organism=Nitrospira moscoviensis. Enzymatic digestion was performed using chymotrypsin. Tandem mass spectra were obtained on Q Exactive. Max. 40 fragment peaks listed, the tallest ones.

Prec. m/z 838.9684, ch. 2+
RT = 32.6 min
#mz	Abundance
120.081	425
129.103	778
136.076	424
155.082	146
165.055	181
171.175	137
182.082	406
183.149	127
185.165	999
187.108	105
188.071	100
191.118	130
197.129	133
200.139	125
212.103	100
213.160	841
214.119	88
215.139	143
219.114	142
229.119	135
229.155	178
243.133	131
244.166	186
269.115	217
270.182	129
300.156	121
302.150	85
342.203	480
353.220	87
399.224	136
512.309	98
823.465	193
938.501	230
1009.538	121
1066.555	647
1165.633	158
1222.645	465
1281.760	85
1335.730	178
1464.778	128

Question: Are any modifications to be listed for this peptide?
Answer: Yes. What should be reported: deamidation on N9.

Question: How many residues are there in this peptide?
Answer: 16 amino acid residues.

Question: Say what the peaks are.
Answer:
* 136.076 = immonium Y
* 182.082 = y1
* 185.165 = a2
* 187.108 = int SV
* 213.160 = b2
* 214.119 = int GVG
* 215.139 = int EL-28
* 229.119 = int VE
* 243.133 = int EL
* 269.115 = y2
* 270.182 = int LGV
* 300.156 = int ELG
* 342.203 = b3
* 399.224 = int VELG
* 512.309 = b5
* 823.465 = y7
* 938.501 = y8
* 1009.538 = y9
* 1066.555 = y10
* 1165.633 = y11
* 1222.645 = y12
* 1335.730 = y13
* 1464.778 = y14

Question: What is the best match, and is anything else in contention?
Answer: LVELGVGAN(deam)RLSVVSY 0.98